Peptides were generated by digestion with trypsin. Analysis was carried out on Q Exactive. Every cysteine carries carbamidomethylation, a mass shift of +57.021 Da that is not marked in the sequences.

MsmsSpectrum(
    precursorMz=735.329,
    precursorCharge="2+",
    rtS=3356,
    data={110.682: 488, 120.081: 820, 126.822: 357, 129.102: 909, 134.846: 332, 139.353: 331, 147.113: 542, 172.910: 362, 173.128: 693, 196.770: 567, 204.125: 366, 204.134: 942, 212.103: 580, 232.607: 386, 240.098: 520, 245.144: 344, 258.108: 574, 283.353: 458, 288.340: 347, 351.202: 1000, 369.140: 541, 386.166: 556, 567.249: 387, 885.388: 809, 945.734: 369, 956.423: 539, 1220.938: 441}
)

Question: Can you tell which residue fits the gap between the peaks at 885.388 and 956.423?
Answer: Here the gap is 71.035, a match for alanine (A) with its residue mass of 71.037.

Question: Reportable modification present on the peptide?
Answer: No, there is none to report.

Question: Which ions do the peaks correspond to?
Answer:
- 147.113: y1 +K
- 204.134: y2 +G
- 351.202: y3 +F
- 885.388: y7
- 956.423: y8 +A
- 258.108: b2 +QE
- 386.166: b3 +Q
- 129.102: y1-H2O
- 240.098: b2-H2O
- 369.140: b3-NH3
- 567.249: b5-H2O
- 120.081: Imm-F

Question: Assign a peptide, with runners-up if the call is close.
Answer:
  QEQQASCTWFGK: 99%